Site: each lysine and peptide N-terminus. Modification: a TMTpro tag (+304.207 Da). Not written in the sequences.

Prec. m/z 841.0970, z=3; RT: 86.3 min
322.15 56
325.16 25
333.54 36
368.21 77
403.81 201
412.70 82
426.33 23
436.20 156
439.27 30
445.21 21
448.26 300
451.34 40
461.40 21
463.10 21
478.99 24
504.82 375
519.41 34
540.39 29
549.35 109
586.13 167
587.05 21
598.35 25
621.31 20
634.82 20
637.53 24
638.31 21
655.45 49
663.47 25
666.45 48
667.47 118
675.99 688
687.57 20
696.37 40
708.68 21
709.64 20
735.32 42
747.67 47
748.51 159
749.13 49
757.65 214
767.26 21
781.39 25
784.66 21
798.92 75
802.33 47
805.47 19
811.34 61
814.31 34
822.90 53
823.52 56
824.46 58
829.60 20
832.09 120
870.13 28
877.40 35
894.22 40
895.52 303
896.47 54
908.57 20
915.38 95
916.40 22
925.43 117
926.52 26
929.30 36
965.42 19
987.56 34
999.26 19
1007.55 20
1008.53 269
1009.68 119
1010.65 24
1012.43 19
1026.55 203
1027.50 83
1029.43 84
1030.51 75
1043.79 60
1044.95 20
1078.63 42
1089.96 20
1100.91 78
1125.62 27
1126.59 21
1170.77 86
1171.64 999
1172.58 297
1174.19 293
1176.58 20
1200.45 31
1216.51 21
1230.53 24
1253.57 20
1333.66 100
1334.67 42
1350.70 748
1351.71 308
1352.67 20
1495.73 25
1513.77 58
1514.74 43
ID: DVM[Oxidation]SAALYPQVTNDFLNFR (prob. 99%)
Modifications: oxidation on M3
Formula: C107[13C]7H174N26[15N]2O34S
Precursor error: +1.9 ppm
Cleavages seen: 16 of 18
Precursor neutral mass: 2520.269 Da
Residues the ladder does not order: D1-V2, S4-A5
Explained peaks:
* 322.15 = y2
* 436.20 = y3
* 549.35 = y4
* 696.37 = y5
* 811.34 = y6
* 925.43 = y7
* 1026.55 = y8
* 1125.62 = y9
* 1253.57 = y10
* 1350.70 = y11
* 675.99 = y11(2+)
* 1513.77 = y12
* 757.65 = y12(2+)
* 519.41 = b2
* 666.45 = b3
* 824.46 = b5
* 412.70 = b5(2+)
* 895.52 = b6
* 448.26 = b6(2+)
* 1008.53 = b7
* 504.82 = b7(2+)
* 1171.64 = b8
* 798.92 = b12(2+)
* 1174.19 = b18(2+)
* 1333.66 = y11-NH3
* 748.51 = b11(2+) or y12-H2O(2+)
* 896.47 = b6+i
* 926.52 = y7+i
* 1009.68 = b7+i
* 1027.50 = y8+i
* 1126.59 = y9+i
* 1172.58 = b8+i
* 1334.67 = y11-NH3+i
* 1351.71 = y11+i
* 1514.74 = y12+i

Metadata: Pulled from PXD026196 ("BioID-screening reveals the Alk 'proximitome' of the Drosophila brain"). Species: Drosophila melanogaster. The digestion used trypsin. The instrument was Orbitrap Fusion Lumos, and the fragmentation method was CID. MS2 resolution: low (0.5 m/z tolerance).